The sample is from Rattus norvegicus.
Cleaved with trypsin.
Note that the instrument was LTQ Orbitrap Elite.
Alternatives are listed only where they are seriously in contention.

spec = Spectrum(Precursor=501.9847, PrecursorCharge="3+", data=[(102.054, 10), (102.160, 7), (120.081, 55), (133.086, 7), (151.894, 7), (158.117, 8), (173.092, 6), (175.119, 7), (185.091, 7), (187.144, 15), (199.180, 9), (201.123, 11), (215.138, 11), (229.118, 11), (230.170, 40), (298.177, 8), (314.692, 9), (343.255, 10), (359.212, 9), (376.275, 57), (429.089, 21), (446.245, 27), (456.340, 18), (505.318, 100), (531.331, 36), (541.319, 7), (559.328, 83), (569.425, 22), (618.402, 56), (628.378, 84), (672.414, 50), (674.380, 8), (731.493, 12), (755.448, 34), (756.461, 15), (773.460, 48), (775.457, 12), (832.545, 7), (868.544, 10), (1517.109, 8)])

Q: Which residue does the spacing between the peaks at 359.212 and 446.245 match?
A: The gap amounts to 87.033; the matching residue is serine (S) at residue mass 87.032.

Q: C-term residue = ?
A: Lysine, i.e. K.

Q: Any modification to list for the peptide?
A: Yes. Reportable: a TMT 6/10/11-plex tag on the N-terminus and a TMT 6/10/11-plex tag on K9.

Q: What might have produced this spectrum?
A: (tmt)-ESLITLIEK(tmt)
Probability correct: 0.99
Alternative assignments: none close

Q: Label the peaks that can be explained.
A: 102.05 -> imm E; 187.14 -> internal IT-CO; 201.12 -> internal SL; 215.14 -> internal IT; 230.17 -> whole tag; 359.21 -> b1; 376.28 -> y1; 446.25 -> b2; 505.32 -> y2; 531.33 -> a3; 541.32 -> b3-H2O; 559.33 -> b3; 618.40 -> y3; 672.41 -> b4; 731.49 -> y4; 755.45 -> b5-H2O; 773.46 -> b5

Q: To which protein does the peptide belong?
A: Carboxypeptidase D (Cpd, Q9JHW1), residues 371 to 379.

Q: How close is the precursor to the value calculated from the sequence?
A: Theoretical m/z 501.9848; mass error -0.2 ppm.

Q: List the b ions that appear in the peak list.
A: b1, b2, b3, b4 and b5.

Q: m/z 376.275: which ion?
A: m/z 376.275 is y1: the last residue (K), charge 1+.